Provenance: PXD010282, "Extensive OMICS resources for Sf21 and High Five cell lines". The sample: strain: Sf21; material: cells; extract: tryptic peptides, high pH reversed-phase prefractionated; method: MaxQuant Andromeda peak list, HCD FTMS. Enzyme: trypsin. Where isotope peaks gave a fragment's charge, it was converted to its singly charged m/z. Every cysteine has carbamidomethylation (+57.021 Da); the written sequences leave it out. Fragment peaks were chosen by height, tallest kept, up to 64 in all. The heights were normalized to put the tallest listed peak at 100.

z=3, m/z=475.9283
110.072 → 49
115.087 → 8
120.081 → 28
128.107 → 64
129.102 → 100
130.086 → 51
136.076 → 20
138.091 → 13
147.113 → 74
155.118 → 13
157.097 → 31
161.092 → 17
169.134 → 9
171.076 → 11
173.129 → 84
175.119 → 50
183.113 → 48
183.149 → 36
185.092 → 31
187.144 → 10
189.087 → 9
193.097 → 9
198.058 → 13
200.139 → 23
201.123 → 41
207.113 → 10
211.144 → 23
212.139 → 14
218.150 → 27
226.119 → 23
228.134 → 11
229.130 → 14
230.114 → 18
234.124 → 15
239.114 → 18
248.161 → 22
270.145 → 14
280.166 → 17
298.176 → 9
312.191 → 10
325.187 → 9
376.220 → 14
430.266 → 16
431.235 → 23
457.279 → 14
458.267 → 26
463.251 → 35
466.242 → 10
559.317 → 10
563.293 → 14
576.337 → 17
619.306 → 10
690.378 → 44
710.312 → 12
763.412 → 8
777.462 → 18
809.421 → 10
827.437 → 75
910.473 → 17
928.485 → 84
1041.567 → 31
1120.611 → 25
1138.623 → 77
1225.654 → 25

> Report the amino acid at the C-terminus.
Lysine (K)

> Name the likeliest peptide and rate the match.
  VTSPLTHNISGTAK (prob. 99%)

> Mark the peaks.
Imm-H 110.07, y1-H2O 129.10, y1-NH3 130.09, y1 147.11, SP-CO internal 157.10, TS-CO internal 161.09, TS-H2O internal 171.08, a2 173.13, b2-H2O 183.11, PL-CO internal 183.15, SP internal 185.09, TS internal 189.09, y2-H2O 200.14, b2 201.12, PL internal 211.14, y2 218.15, NI internal 228.13, GTA internal 230.11, TH internal 239.11, b3-H2O 270.15, SPL-H2O internal 280.17, SPL internal 298.18, PLT internal 312.19, y4 376.22, y5 463.25, LTHN internal 466.24, PLTHN internal 563.29, y6 576.34, y7 690.38, y8-H2O 809.42, y8 827.44, y9-H2O 910.47, y9 928.49, y10 1041.57, y11-H2O 1120.61, y11 1138.62, y12 1225.65

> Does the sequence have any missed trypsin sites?
Count: 0.